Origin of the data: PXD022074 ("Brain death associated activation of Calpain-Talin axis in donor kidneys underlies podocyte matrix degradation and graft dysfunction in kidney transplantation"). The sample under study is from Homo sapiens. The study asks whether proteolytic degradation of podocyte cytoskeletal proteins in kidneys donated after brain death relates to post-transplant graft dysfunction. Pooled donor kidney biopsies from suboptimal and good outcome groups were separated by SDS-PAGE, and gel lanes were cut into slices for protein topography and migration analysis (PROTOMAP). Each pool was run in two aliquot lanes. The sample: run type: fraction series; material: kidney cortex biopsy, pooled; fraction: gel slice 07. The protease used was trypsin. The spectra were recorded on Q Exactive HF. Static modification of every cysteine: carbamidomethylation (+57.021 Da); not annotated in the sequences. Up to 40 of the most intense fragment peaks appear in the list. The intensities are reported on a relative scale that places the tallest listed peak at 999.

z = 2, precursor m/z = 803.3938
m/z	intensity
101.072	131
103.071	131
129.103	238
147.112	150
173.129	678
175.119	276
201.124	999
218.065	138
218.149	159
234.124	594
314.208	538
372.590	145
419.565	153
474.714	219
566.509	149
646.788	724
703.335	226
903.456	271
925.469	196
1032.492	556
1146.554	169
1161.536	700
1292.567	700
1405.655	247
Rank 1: SLIMEENKEEVER
How sure: 99%
PTMs: none
Calculated monoisotopic mass: 1604.7716 Da
Precursor mass error: +0.9 ppm
Explained intensity: 70%
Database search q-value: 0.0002
Source protein: Multimerin-2 (MMRN2, Q9H8L6)
Position in protein: 454-466
Neutral mass: 1604.773 Da
Marked peaks: a2 (173.129); y1 (175.119); b2 (201.124); b3 (314.208); y10²⁺ (646.788); b6 (703.335); y7 (903.456); y8 (1032.492); y9 (1161.536); y10 (1292.567); y11 (1405.655)